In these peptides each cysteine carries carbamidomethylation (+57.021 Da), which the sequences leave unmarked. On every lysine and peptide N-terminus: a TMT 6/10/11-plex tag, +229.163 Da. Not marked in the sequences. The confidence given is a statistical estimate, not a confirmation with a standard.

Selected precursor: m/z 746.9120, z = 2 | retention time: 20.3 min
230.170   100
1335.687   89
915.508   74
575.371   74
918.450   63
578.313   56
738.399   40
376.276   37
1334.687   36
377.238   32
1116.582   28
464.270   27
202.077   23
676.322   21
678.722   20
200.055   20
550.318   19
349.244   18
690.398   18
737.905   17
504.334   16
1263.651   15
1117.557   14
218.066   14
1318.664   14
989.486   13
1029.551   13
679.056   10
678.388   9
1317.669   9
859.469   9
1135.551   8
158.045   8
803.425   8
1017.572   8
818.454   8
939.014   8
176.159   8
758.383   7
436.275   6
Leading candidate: FSNPQDAQK
Estimated probability: 99%
Modifications: only the fixed ones; Elemental formula: C60[13C]8H107N15[15N]2O20; Monoisotopic mass: 1491.8087 Da; Precursor mass error: +0.5 ppm; Share of listed intensity explained: 66%; Backbone bonds with an ion: 8 of 8; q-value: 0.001; Precursor neutral mass: 1491.809 Da
Ions assigned:
230.17	tag ion
349.24	a1
376.28	y1
377.24	b1
436.28	a2
464.27	b2
504.33	y2
550.32	a3
575.37	y3
578.31	b3
690.40	y4
737.91	precursor-H2O²⁺
738.40	precursor-NH3²⁺
803.43	b5
818.45	y5
915.51	y6
918.45	b6
989.49	b7
1029.55	y7
1116.58	y8

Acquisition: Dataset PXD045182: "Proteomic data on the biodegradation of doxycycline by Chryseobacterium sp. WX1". Sample origin: Chryseobacterium sp. P567. Experimental condition: strain: WX1; material: cells; time: 24 h; medium: doxycycline degradation medium. Protein cleavage by trypsin. MS instrument: Orbitrap Exploris 480 | fragmentation: HCD.